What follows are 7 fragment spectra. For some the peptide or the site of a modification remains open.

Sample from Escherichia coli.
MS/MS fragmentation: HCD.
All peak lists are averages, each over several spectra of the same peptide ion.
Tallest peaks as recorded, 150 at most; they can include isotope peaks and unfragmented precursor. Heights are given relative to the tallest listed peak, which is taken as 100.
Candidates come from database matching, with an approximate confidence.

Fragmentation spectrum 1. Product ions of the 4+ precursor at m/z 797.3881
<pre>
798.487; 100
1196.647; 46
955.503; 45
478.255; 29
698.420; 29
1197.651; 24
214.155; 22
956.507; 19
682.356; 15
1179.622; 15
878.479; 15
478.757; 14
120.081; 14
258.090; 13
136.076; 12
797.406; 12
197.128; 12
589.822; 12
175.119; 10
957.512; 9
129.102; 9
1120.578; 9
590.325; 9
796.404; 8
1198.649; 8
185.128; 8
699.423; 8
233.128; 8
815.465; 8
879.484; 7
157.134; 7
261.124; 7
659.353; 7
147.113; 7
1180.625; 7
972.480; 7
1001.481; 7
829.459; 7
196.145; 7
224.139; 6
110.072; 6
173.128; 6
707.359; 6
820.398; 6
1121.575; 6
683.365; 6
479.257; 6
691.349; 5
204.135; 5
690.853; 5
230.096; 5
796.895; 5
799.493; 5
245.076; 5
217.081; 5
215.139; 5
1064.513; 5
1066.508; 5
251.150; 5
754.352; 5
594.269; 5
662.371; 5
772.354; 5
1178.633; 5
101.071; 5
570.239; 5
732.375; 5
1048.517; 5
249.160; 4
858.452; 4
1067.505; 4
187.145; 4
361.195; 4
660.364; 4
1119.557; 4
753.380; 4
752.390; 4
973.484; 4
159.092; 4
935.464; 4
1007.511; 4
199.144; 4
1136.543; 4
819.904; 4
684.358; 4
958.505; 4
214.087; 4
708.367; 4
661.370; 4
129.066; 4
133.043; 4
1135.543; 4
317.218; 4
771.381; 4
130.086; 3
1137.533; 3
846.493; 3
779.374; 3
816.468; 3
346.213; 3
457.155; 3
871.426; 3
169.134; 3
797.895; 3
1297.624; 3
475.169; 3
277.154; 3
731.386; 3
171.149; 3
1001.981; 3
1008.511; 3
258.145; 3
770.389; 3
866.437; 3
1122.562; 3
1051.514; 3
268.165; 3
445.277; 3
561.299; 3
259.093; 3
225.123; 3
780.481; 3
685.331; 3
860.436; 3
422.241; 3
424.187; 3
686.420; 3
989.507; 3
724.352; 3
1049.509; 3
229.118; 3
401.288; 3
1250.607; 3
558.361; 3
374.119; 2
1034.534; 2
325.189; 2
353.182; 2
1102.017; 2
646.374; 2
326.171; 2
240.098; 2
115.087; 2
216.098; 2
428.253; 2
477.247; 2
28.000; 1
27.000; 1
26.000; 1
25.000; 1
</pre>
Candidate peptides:
  IHGVN[Deamidated]YSISSAC[Carbamidomethyl]ATSAHC[Carbamidomethyl]IGNAVEQIQLGK (confidence 75%)
  IHGVNYSISSAC[Carbamidomethyl]ATSAHC[Carbamidomethyl]IGN[Deamidated]AVEQIQLGK (confidence 10%)
Same sequence; the site is what is uncertain.
Protein: 3-oxoacyl-[acyl-carrier-protein] synthase 1 (fabB, P0A953) | Organism: Escherichia coli
Assigned peaks (first sequence): 136.076 (imm. Y), 129.102 (y1-H2O), 815.465 (y7), 147.113 (y1), 972.480 (b9), 110.072 (imm. H), 204.135 (y2), 1064.513 (y20²⁺), 251.150 (b2), 754.352 (b7-H2O), 101.071 (imm. Q), 973.484 (b9 iso1), 133.043 (imm. C(cam)), 317.218 (y3), 130.086 (y1-NH3), 816.468 (y7 iso1), 445.277 (y4), 685.331 (b6), 686.420 (y6), 558.361 (y5), 428.253 (y4-NH3)

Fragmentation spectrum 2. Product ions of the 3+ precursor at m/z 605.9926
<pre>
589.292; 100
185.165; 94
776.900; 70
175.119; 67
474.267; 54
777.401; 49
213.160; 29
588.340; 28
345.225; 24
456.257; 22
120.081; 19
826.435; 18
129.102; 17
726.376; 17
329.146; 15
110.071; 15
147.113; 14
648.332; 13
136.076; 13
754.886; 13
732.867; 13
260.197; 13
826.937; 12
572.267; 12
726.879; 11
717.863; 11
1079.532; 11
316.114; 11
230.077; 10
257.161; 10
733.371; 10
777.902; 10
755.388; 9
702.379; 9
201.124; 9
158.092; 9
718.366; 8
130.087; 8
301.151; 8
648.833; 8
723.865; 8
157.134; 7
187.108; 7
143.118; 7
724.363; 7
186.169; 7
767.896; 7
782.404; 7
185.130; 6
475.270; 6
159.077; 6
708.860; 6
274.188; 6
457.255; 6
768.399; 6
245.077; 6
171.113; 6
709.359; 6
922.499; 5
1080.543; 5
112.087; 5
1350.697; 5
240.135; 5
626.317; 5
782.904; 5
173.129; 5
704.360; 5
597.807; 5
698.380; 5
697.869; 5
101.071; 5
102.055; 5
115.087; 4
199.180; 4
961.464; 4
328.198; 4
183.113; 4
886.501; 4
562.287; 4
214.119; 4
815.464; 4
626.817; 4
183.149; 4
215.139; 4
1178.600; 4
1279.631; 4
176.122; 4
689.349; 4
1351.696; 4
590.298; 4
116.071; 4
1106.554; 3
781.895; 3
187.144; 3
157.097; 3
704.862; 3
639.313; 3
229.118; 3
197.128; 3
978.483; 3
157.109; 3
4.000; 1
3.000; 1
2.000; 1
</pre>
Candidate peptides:
  IVTGVTAC[Carbamidomethyl]QALLDEAVR (confidence 99%)
Calculated monoisotopic mass: 1814.9560 Da
Assigned peaks: 589.292 (y5), 185.165 (a2), 175.119 (y1), 474.267 (y4), 213.160 (b2), 345.225 (y3), 456.257 (y4-H2O), 129.102 (int(GV-CO)), 572.267 (y5-NH3), 316.114 (int(DEA)), 257.161 (y2-NH3), 702.379 (y6), 201.124 (int(VT)), 158.092 (y1-NH3), 157.134 (int(AL-CO)), 143.118 (int(AV-CO)), 186.169 (a2 iso1), 185.130 (int(AL)), 475.270 (y4 iso1), 159.077 (int(TG)), 274.188 (y2), 457.255 (y4-H2O iso1), 245.077 (int(DE)), 171.113 (int(AV)), 112.087 (imm. R-NH3), 173.129 (int(VT-CO)), 101.071 (imm. Q), 102.055 (imm. E), 328.198 (y3-NH3), 183.113 (int(VT-H2O)), 886.501 (y8), 815.464 (y7), 176.122 (y1 iso1), 590.298 (y5 iso1), 157.097 (int(GV)), 229.118 (int(LD)), 157.109 (y1-H2O)

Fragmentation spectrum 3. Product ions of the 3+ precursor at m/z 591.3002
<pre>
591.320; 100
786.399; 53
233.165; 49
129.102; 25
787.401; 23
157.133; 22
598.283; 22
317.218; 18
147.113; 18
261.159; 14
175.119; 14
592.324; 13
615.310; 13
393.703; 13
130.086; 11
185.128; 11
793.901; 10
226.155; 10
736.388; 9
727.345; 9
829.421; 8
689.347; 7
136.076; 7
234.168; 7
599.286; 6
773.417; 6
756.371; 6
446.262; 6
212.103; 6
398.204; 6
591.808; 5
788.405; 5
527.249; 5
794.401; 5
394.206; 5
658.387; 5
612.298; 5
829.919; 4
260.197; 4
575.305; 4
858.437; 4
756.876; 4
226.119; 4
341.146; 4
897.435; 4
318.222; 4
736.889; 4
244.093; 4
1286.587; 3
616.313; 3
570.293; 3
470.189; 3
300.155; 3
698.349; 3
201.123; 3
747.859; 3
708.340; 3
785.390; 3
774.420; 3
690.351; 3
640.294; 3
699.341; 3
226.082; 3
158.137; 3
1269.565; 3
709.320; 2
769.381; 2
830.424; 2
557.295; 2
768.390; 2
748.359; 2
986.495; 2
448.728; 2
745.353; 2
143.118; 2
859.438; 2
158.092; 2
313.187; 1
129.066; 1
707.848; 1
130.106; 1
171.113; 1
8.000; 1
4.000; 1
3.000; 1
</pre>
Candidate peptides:
  IFPKGDEAQPNEEGLK (confidence 99%)
Calculated monoisotopic mass: 1770.8788 Da | Protein: 6-phospho-beta-glucosidase BglA (bglA, Q46829) | Organism: Escherichia coli
Assigned peaks: 786.399 (y7), 233.165 (a2), 129.102 (y1-H2O), 787.401 (y7 iso1), 598.283 (int(PKGDEA)), 317.218 (y3), 147.113 (y1), 261.159 (b2), 393.703 (y7²⁺), 130.086 (y1-NH3), 226.155 (int(PK)), 689.347 (y6), 234.168 (a2 iso1), 599.286 (int(PKGDEA) iso1), 756.371 (y14²⁺), 446.262 (y4), 212.103 (int(PN)), 398.204 (int(PKGD)), 788.405 (y7 iso2), 527.249 (int(PKGDE)), 394.206 (y7²⁺ iso1), 260.197 (y2), 575.305 (y5), 858.437 (b8), 756.876 (y14²⁺ iso1), 226.119 (int(QP)), 341.146 (int(PNE)), 897.435 (y8-NH3), 318.222 (y3 iso1), 244.093 (int(NE)), 1286.587 (y12), 470.189 (int(PNEE)), 300.155 (int(EGL)), 690.351 (y6 iso1), 640.294 (int(PNEEGL)), 226.082 (int(NE-H2O)), 1269.565 (y12-NH3), 557.295 (y5-H2O), 768.390 (y7-H2O), 986.495 (b9), 448.728 (y8-H2O²⁺), 143.118 (int(GL-CO)), 859.438 (b8 iso1), 707.848 (y13²⁺), 130.106 (y1-H2O iso1), 171.113 (int(GL))

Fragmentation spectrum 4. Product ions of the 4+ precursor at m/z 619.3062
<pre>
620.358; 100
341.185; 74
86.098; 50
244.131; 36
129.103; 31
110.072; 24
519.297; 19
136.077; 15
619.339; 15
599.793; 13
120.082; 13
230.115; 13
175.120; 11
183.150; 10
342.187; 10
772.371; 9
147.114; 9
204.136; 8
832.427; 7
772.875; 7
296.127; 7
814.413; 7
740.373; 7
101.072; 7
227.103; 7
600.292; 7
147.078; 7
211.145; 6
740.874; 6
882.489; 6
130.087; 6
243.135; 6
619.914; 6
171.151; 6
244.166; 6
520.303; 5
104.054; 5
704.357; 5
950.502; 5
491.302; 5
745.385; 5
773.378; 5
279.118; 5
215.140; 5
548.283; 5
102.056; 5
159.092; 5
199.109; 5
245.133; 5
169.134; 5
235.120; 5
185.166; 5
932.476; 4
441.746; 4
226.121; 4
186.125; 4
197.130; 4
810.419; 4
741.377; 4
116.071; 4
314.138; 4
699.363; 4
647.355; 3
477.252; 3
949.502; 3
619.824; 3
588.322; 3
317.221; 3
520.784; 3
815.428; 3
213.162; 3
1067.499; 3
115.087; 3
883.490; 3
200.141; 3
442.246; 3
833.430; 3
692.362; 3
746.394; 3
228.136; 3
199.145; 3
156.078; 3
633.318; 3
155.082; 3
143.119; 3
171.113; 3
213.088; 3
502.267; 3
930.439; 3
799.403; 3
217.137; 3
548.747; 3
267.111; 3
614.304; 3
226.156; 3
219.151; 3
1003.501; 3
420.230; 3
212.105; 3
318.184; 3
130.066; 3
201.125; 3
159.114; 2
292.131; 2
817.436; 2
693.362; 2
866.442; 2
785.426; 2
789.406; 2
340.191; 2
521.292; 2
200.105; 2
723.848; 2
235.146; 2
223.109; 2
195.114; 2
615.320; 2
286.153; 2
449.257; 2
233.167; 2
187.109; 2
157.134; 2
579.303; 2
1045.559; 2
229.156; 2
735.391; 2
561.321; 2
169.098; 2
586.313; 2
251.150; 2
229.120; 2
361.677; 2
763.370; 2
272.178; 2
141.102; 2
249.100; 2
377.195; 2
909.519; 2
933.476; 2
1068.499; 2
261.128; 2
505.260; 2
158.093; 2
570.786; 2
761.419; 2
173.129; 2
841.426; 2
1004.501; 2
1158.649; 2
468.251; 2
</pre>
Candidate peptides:
  KAGYVPESVPLEHHMFGM[Oxidation]MLGK (confidence 45%)
  KAGYVPESVPLEHHMFGMM[Oxidation]LGK (confidence 40%)
  KAGYVPESVPLEHHM[Oxidation]FGMMLGK (confidence 10%)
Same sequence; the site is what is uncertain.
Protein: Arginine--tRNA ligase (argS, P11875) | Organism: Escherichia coli
Assigned peaks (first sequence): 86.098 (imm. L/I), 129.103 (y1-H2O), 110.072 (imm. H), 519.297 (b5), 136.077 (imm. Y), 120.082 (b3-H2O²⁺), 772.371 (y13²⁺), 147.114 (y1), 204.136 (y2), 832.427 (b8), 772.875 (y13²⁺ iso1), 296.127 (int(PES-H2O)), 814.413 (b8-H2O), 740.373 (y13-CH4SO²⁺), 740.874 (y13-CH4SO²⁺ iso1), 130.087 (y1-NH3), 520.303 (b5 iso1), 104.054 (imm. M), 704.357 (b13²⁺), 491.302 (a5), 745.385 (b7), 773.378 (y13²⁺ iso2), 548.283 (y14³⁺), 102.056 (imm. E), 186.125 (y2-H2O), 741.377 (y13-CH4SO²⁺ iso2), 314.138 (int(PES)), 477.252 (int(PLEH)), 588.322 (y6-CH4SO), 317.221 (y3), 815.428 (b8-H2O iso1), 1067.499 (y9), 200.141 (b2), 833.430 (b8 iso1), 746.394 (b7 iso1), 502.267 (b5-NH3), 930.439 (y8), 799.403 (y7), 614.304 (int(PLEHH)), 1003.501 (y9-CH4SO), 420.230 (b4), 159.114 (y3²⁺), 292.131 (int(AGY)), 866.442 (y8-CH4SO), 340.191 (int(PLE)), 723.848 (y12²⁺), 187.109 (y2-NH3), 735.391 (y7-CH4SO), 251.150 (b5-H2O²⁺), 763.370 (y13-H2O²⁺), 1068.499 (y9 iso1), 1004.501 (y9-CH4SO iso1)

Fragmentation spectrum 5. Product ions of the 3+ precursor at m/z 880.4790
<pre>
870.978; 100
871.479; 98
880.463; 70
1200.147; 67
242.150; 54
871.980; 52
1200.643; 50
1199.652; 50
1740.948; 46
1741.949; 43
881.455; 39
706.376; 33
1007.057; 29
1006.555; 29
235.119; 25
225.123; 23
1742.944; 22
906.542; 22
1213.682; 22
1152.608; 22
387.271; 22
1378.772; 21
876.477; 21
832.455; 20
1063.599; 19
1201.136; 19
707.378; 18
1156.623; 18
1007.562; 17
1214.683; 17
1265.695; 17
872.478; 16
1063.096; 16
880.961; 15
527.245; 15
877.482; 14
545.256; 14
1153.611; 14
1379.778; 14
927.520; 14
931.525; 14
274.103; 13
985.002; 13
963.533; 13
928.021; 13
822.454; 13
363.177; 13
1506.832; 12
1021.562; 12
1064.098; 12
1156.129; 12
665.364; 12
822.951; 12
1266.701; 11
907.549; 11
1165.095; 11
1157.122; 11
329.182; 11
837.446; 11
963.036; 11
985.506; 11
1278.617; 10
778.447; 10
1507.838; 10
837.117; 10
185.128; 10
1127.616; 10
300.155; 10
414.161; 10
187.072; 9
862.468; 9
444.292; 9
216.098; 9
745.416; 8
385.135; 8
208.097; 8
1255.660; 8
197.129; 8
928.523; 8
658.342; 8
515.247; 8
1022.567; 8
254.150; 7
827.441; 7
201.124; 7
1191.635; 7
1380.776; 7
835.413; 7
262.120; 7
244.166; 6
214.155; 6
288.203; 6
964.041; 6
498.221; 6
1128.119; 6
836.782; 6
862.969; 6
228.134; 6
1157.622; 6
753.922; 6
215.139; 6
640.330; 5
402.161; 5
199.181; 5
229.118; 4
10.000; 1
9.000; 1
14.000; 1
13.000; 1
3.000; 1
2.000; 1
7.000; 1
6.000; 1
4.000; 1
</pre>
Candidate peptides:
  IQSGELSAIPHQLIMDKIYDVLR (confidence 99%)
Calculated monoisotopic mass: 2638.4153 Da | Protein: D-tagatose-1,6-bisphosphate aldolase subunit GatZ (gatZ, P0C8J8) | Organism: Escherichia coli
Assigned peaks: 870.978 (y14²⁺), 871.479 (y14²⁺ iso1), 1200.147 (y21²⁺ iso1), 242.150 (b2), 871.980 (y14²⁺ iso2), 1200.643 (y21²⁺ iso2), 1199.652 (y21²⁺), 1740.948 (y14), 1741.949 (y14 iso1), 1007.057 (y17²⁺ iso1), 1006.555 (y17²⁺), 235.119 (int(PH)), 225.123 (b2-NH3), 1742.944 (y14 iso2), 906.542 (y7), 1152.608 (y9), 387.271 (y3), 1378.772 (y11), 1063.599 (y18²⁺ iso1), 1201.136 (y21²⁺ iso3), 1156.623 (y20²⁺ iso1), 1007.562 (y17²⁺ iso2), 1265.695 (y10), 872.478 (y14²⁺ iso3), 1063.096 (y18²⁺), 1153.611 (y9 iso1), 1379.778 (y11 iso1), 927.520 (y15²⁺), 274.103 (int(SGE)), 963.533 (y16²⁺ iso1), 928.021 (y15²⁺ iso1), 822.454 (y13²⁺), 363.177 (int(PHQ)), 1506.832 (y12), 1021.562 (y8), 1064.098 (y18²⁺ iso2), 1156.129 (y20²⁺), 665.364 (y5), 822.951 (y13²⁺ iso1), 1266.701 (y10 iso1), 907.549 (y7 iso1), 1157.122 (y20²⁺ iso2), 329.182 (b3), 963.036 (y16²⁺), 778.447 (y6), 1507.838 (y12 iso1), 185.128 (int(AI)), 1127.616 (y19²⁺), 300.155 (int(GEL)), 187.072 (int(GE)), 862.468 (y14-NH3²⁺), 216.098 (int(QS)), 745.416 (y12-NH3²⁺), 928.523 (y15²⁺ iso2), 515.247 (b5), 1022.567 (y8 iso1), 201.124 (int(LS)), 1380.776 (y11 iso2), 214.155 (a2), 288.203 (y2), 964.041 (y16²⁺ iso2), 498.221 (b5-NH3), 1128.119 (y19²⁺ iso1), 862.969 (y14-NH3²⁺ iso1), 1157.622 (y20²⁺ iso3), 753.922 (y12²⁺), 402.161 (int(QSGE))

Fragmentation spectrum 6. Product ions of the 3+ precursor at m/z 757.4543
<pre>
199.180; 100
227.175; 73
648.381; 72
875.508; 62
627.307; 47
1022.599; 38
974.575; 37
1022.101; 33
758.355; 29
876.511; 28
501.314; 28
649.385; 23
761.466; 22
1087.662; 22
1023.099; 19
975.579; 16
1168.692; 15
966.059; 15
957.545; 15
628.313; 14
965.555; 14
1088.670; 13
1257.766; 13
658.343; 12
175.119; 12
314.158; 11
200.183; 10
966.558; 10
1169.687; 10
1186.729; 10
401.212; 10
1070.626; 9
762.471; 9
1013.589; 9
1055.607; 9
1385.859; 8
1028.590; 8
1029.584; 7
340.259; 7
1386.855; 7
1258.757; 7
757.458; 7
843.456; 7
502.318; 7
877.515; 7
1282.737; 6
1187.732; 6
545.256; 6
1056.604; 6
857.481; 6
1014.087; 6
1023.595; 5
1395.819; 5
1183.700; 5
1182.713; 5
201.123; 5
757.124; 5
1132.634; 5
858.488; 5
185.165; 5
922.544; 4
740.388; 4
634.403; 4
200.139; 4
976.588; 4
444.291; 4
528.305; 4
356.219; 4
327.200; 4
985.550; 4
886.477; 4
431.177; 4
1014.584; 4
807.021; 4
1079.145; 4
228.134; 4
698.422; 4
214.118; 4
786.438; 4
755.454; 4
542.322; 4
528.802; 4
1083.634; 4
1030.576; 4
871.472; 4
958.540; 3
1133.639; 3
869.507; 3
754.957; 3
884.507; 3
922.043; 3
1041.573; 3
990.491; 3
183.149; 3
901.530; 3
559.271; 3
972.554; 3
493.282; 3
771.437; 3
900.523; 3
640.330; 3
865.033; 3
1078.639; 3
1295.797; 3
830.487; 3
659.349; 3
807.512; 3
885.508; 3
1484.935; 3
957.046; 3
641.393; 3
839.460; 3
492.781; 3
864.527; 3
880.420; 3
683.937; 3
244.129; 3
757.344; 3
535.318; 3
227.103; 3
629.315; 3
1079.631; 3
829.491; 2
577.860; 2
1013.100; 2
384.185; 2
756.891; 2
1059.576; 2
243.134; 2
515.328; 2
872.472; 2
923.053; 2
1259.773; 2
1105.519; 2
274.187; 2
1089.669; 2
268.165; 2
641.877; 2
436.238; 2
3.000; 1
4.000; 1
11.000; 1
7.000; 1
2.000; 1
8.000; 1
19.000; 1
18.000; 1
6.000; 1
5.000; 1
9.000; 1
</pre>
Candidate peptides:
  IILSDDKVKAVLVN[Deamidated]IFGGIVR (confidence 99%)
Calculated monoisotopic mass: 2269.3410 Da | Protein: Succinate--CoA ligase [ADP-forming] subunit beta (sucC, P0A836) | Organism: Escherichia coli
Assigned peaks: 199.180 (a2), 227.175 (b2), 648.381 (y6), 501.314 (y5), 649.385 (y6 iso1), 761.466 (y7), 957.545 (y18-NH3²⁺), 175.119 (y1), 200.183 (a2 iso1), 1070.626 (y20-NH3²⁺), 762.471 (y7 iso1), 1013.589 (y19-H2O²⁺), 340.259 (b3), 757.458 (p³⁺), 502.318 (y5 iso1), 1014.087 (y19-H2O²⁺ iso1), 1183.700 (b11 iso1), 1182.713 (b11), 201.123 (int(LS)), 922.544 (y17²⁺), 200.139 (int(KA)), 444.291 (y4), 327.200 (int(GGIV)), 431.177 (int(LSDD)), 1014.584 (y19-H2O²⁺ iso2), 228.134 (int(GGI)), 755.454 (b14²⁺), 542.322 (b5), 1083.634 (b10), 884.507 (b8), 865.033 (y16²⁺), 1295.797 (b12), 807.512 (y15²⁺), 885.508 (b8 iso1), 957.046 (y18-H2O²⁺), 244.129 (int(DK)), 923.053 (y17²⁺ iso1), 274.187 (y2)

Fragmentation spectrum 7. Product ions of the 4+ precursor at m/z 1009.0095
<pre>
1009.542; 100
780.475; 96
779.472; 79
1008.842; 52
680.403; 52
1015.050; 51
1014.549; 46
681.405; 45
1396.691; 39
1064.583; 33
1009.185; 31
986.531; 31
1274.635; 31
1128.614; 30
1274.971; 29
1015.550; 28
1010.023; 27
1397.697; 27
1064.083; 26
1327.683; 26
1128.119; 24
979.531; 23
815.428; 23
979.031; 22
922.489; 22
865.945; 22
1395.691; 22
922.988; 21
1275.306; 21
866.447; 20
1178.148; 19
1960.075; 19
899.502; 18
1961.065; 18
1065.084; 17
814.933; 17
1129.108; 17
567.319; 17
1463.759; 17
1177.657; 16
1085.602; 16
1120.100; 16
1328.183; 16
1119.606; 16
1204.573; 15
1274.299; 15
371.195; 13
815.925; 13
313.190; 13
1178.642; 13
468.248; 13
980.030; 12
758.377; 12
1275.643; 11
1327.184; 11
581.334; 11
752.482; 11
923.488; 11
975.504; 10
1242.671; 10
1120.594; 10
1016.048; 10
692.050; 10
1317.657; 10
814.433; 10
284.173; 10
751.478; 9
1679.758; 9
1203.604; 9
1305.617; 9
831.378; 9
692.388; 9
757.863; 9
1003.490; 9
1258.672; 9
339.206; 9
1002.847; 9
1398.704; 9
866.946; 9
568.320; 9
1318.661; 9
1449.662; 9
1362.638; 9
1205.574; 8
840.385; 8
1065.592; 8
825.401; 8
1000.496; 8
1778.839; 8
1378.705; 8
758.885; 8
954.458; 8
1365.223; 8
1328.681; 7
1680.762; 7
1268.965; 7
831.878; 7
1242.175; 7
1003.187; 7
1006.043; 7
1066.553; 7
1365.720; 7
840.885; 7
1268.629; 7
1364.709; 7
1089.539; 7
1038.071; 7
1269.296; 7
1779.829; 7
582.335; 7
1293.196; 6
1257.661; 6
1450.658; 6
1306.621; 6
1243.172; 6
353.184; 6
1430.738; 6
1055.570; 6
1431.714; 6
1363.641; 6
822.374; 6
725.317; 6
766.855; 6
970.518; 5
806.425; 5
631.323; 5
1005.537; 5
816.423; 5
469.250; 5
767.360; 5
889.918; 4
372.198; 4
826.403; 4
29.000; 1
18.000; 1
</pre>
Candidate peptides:
  IVSEFGRDANDTGSTEVQVALLTAQINHLQGHFAEHK (confidence 99%)
Calculated monoisotopic mass: 4032.0090 Da | Protein: Small ribosomal subunit protein uS15 (rpsO, P0ADZ4) | Organism: Escherichia coli
Assigned peaks: 1015.050 (y18²⁺ iso1), 1014.549 (y18²⁺), 1064.583 (y19²⁺ iso1), 1274.635 (y35³⁺ iso1), 1128.614 (y20²⁺ iso1), 1274.971 (y35³⁺ iso2), 1015.550 (y18²⁺ iso2), 1064.083 (y19²⁺), 1327.683 (y24-NH3²⁺), 1128.119 (y20²⁺), 979.531 (y17²⁺ iso1), 815.428 (y14²⁺), 979.031 (y17²⁺), 922.489 (y16²⁺), 865.945 (y15²⁺), 922.988 (y16²⁺ iso1), 1275.306 (y35³⁺ iso3), 866.447 (y15²⁺ iso1), 1178.148 (y21²⁺ iso1), 1065.084 (y19²⁺ iso2), 1129.108 (y20²⁺ iso2), 1463.759 (y27-H2O²⁺), 1177.657 (y21²⁺), 1120.100 (y20-NH3²⁺ iso1), 1328.183 (y24-NH3²⁺ iso1), 1119.606 (y20-NH3²⁺), 1204.573 (b11), 1274.299 (y35³⁺), 815.925 (y14²⁺ iso1), 313.190 (int(AQI)), 1178.642 (y21²⁺ iso2), 980.030 (y17²⁺ iso2), 1327.184 (y24-H2O²⁺), 923.488 (y16²⁺ iso2), 975.504 (b9), 1242.671 (y22²⁺ iso1), 1120.594 (y20-NH3²⁺ iso2), 1016.048 (y18²⁺ iso3), 1317.657 (y11), 284.173 (y2), 1679.758 (b16), 1203.604 (y10), 1305.617 (b12), 831.378 (b16-H2O²⁺), 1003.490 (b19²⁺), 866.946 (y15²⁺ iso2), 1318.661 (y11 iso1), 1449.662 (b14), 1362.638 (b13), 1205.574 (b11 iso1), 840.385 (b16²⁺), 1065.592 (y19²⁺ iso3), 825.401 (y7), 1778.839 (b17), 1365.223 (y25²⁺ iso1), 1328.681 (y24-NH3²⁺ iso2), 1680.762 (b16 iso1), 831.878 (b16-H2O²⁺ iso1), 1242.175 (y22²⁺), 1006.043 (y18-NH3²⁺), 1066.553 (y9), 1365.720 (y25²⁺ iso2), 840.885 (b16²⁺ iso1), 1364.709 (y25²⁺), 1089.539 (b10), 1779.829 (b17 iso1), 1450.658 (b14 iso1), 1306.621 (b12 iso1), 1243.172 (y22²⁺ iso2), 1430.738 (y12), 1055.570 (y19-NH3²⁺), 1363.641 (b13 iso1), 766.855 (b15-H2O²⁺), 970.518 (y17-NH3²⁺), 806.425 (y14-H2O²⁺), 631.323 (y5), 1005.537 (y18-H2O²⁺), 816.423 (y14²⁺ iso2), 767.360 (b15-H2O²⁺ iso1), 889.918 (b17²⁺), 826.403 (y7 iso1)